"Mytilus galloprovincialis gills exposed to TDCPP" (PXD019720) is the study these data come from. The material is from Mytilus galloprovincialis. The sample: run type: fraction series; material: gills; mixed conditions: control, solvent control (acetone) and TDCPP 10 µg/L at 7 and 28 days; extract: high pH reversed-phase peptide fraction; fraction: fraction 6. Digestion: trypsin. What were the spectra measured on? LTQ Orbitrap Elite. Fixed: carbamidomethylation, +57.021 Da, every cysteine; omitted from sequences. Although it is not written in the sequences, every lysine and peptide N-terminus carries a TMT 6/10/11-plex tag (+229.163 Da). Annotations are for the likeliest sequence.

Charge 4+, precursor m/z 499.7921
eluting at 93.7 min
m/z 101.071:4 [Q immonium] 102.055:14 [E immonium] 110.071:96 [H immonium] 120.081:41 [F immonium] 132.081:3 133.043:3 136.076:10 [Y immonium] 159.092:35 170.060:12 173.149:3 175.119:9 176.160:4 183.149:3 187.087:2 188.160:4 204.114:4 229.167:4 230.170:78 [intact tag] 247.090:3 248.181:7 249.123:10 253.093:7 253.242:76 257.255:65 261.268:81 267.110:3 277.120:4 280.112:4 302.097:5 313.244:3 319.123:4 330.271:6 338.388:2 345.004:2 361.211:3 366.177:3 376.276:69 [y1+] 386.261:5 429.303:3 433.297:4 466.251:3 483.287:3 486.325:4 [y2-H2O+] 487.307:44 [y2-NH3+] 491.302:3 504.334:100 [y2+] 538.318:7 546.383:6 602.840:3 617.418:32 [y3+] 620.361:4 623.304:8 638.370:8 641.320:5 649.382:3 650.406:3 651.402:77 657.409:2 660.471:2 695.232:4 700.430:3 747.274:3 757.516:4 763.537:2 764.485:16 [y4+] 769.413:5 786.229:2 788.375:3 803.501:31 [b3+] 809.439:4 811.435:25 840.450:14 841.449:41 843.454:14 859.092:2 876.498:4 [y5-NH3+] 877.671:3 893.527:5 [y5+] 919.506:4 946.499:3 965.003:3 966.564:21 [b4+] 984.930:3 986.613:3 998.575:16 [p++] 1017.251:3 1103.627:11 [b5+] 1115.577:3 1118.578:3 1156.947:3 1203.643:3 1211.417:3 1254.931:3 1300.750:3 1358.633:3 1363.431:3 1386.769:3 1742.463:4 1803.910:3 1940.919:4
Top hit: TKDYHEFIQK
How sure: 0.99
Mass error: -0.3 ppm
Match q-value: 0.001
Stretches of unproven order: T1-D3